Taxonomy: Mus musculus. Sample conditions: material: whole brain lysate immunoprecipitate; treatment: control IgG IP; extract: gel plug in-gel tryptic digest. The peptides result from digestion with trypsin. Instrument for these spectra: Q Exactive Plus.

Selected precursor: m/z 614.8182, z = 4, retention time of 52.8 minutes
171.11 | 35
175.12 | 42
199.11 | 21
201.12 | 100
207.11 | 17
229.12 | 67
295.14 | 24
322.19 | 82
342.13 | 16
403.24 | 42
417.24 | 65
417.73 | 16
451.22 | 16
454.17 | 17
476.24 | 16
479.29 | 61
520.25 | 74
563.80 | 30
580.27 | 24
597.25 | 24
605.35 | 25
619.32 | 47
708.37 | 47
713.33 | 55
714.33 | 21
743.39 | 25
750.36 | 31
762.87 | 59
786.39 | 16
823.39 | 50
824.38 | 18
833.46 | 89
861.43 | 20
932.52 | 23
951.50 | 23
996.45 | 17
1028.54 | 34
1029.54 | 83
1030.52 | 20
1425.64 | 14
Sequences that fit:
#1 VETLRPHVVGSGGTDKDKEEFR [very high]
Calculated mass: 2455.2455 Da; Matched intensity: 53%; Protein match: Serine/threonine-protein kinase MARK2 (Mark2, Q05512); Position in protein: 653-674; Measured neutral mass: 2455.244 Da; Residues whose order the peaks leave open: T3-H7, G10-D15
Assigned peaks: 175.12 y1, 201.12 a2, 229.12 b2, 322.19 y2, 417.24 b7++, 451.22 y3, 476.24 y7++, 580.27 y4, 708.37 y5, 713.33 y13++, 743.39 y20+++, 762.87 y14++, 786.39 y21+++, 823.39 y6, 833.46 b7, 932.52 b8, 951.50 y7